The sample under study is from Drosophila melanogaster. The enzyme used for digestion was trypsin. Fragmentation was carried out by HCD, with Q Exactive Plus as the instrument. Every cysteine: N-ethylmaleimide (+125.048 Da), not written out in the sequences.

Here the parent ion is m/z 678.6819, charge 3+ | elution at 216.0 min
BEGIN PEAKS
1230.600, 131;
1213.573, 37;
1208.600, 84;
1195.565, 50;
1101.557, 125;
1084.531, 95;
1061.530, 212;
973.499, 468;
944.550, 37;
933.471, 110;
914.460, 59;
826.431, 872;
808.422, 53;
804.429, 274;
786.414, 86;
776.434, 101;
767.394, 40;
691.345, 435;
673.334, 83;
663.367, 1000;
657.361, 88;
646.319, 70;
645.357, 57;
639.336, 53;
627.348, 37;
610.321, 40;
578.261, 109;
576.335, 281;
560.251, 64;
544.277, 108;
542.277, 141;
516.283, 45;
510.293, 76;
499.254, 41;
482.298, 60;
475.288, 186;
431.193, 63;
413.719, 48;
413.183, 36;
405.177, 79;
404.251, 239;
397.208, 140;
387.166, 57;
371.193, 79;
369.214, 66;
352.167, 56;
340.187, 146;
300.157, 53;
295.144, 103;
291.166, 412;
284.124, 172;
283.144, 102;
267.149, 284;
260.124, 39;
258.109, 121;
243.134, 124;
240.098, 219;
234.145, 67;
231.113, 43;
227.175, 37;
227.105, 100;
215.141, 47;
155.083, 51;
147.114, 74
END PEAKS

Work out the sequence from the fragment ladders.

From precursor m/z 678.6819 and charge 3+, the neutral mass comes to 2033.024 Da.

Stepping through the y ions from the C-terminus, beginning from water plus a proton (19.018):
y1 147.114: +128.096 = K
y2 234.145: +87.031 = S
y3 291.166: +57.021 = G
y4 404.251: +113.085 = L/I
y5 475.288: +71.037 = A
y6 576.335: +101.047 = T
y7 663.367: +87.032 = S
y8 826.431: +163.064 = Y
y9 973.499: +147.068 = F
y10 1101.557: +128.058 = Q
y11 1230.600: +129.043 = E
Gap between the last y ion and the whole peptide (MH+): 803.43 = a gap, left open

In the b series, reading runs from the N-terminus and begins at a proton (1.007):
b2 295.144: +294.137 = maybe F + F
b3 352.167: +57.023 = G
b5 578.261: +226.094 = tentatively E + P, order unknown
b6 691.345: +113.084 = L/I
b7 804.429: +113.084 = L/I
b8 933.471: +129.042 = E
b9 1061.530: +128.059 = Q
b10 1208.600: +147.070 = F

That gives [294.137 Da]G[226.094 Da]LLEQFYSTALGSK; these steps do not settle the rest. L stands for leucine or isoleucine, which have the same mass.

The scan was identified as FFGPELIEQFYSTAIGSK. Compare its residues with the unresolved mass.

The gap of 294.137 is FF, calculated 294.137.
The gap of 226.094 is PE, calculated 226.095.
Its calculated mass is 2033.015 Da, and the precursor gives 2033.024.

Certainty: 0.99
What each peak is: y7 (663.367); y8 (826.431); y9 (973.499); b6 (691.345); y3 (291.166); a2 (267.149); y6 (576.335); b7 (804.429); y4 (404.251); internal EQ-H2O (240.098); b9 (1061.530); y5 (475.288); internal GPE (284.124); internal PEL (340.187); y10-H2O 2+ (542.277); internal GPEL (397.208); y11 (1230.600); y10 (1101.557); internal EL (243.134); internal EQ (258.109); b8 (933.471); b5 (578.261); b2 (295.144); a7 (776.434); internal PE (227.105); y10-NH3 (1084.531); b7-H2O (786.414); b10 (1208.600); b6-H2O (673.334); internal EQF (405.177); internal IEQ (371.193); y1 (147.114); y2 (234.145); b5-H2O (560.251); internal FGPE (431.193); internal EQF-H2O (387.166); y7-H2O (645.357); b3 (352.167); y8-H2O (808.422); internal GP (155.083); y8 2+ (413.719); internal EL-CO (215.141); internal STA (260.124); internal LI (227.175); y11-NH3 (1213.573)